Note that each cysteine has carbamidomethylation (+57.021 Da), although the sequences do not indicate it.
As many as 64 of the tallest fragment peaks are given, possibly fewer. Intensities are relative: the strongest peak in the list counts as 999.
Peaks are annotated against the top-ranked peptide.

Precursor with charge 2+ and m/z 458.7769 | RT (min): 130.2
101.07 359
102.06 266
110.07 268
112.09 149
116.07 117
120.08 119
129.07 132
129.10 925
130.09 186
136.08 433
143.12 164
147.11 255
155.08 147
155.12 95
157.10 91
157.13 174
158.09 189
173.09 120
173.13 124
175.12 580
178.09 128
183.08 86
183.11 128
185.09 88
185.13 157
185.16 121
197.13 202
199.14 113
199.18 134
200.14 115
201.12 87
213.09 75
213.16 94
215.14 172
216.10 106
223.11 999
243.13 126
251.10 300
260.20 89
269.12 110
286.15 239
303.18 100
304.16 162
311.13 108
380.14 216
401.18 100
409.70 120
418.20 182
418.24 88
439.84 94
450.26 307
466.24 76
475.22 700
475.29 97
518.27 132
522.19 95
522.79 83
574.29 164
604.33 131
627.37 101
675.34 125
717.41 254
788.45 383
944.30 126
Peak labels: imm. Q (101.07) | imm. E (102.06) | y1-H2O (129.10) | y1-NH3 (130.09) | y1 (147.11) | b2-NH3 (183.11) | b2 (200.14) | y2 (260.20) | precursor-NH3 2+ (450.26) | y4 (475.29) | y5 (604.33) | y6 (717.41) | y7 (788.45)
Candidate: KALESQLK (0.99)
PTMs: none; Error: +0.3 ppm; Matched intensity: 28%; Backbone bonds with an ion: 6 of 7; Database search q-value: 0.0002; Measured neutral mass: 915.539 Da; Order not shown by the fragments: S5-Q6

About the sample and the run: Source organism: Brugia malayi. Experimental condition: material: whole worms; time: adult male; treatment: PNGase F deglycosylation in 18O water; extract: total tryptic peptides (no enrichment). Protease for the digest: trypsin. The data come from Q Exactive.